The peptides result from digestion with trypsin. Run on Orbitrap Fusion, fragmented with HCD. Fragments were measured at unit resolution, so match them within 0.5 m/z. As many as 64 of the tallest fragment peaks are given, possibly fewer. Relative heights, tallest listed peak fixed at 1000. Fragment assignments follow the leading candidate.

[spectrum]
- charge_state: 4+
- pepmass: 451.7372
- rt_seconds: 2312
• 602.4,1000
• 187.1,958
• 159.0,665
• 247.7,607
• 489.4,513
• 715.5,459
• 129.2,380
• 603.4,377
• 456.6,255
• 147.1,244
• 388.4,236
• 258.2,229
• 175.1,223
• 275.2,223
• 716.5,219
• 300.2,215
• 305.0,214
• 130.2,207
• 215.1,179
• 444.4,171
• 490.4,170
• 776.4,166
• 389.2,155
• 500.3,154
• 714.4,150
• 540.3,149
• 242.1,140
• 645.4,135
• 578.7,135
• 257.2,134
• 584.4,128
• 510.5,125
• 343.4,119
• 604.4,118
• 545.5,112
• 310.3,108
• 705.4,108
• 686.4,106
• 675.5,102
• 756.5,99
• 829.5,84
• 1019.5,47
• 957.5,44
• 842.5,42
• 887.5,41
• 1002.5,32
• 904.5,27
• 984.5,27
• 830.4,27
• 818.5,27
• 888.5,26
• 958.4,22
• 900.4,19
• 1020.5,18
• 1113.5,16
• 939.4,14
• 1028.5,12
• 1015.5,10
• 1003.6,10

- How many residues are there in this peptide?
  Number of residues: 15.

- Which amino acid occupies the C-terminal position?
  Lysine, i.e. K.

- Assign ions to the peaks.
  147.1 y1+ +K, 275.2 y2+ +K, 388.4 y3+ +L, 645.4 y5+ +EQ, 776.4 y6+ +M, 904.5 y7+ +Q, 1019.5 y8+ +D, 510.5 y8++, 540.3 y13+++, 578.7 y14+++ +D, 187.1 b2+ +AD, 300.2 b3+ +L, 686.4 b6+ +RET, 900.4 b8+ +VD, 1028.5 b9+ +Q, 829.5 b14++, 129.2 y1-H2O+, 257.2 y2-H2O+, 258.2 y2-NH3+, 887.5 y7-NH3+, 1002.5 y8-NH3+, 756.5 b13-H2O++, 159.0 a2+, 888.5 y7-NH3+ 13C, 1003.6 y8-NH3+ 13C, 1020.5 y8+ 13C

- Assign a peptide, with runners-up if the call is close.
  ADLRETVDQMEQLKK
Chance of being right: 99%
Alternative assignments: nothing close

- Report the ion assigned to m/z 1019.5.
  mz=1019.5; ion=y8+; description=the last 8 residues (DQMEQLKK), charge 1+

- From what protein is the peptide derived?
  Centromere-associated protein E (Cenpe, Q6RT24), residues 1685 to 1699.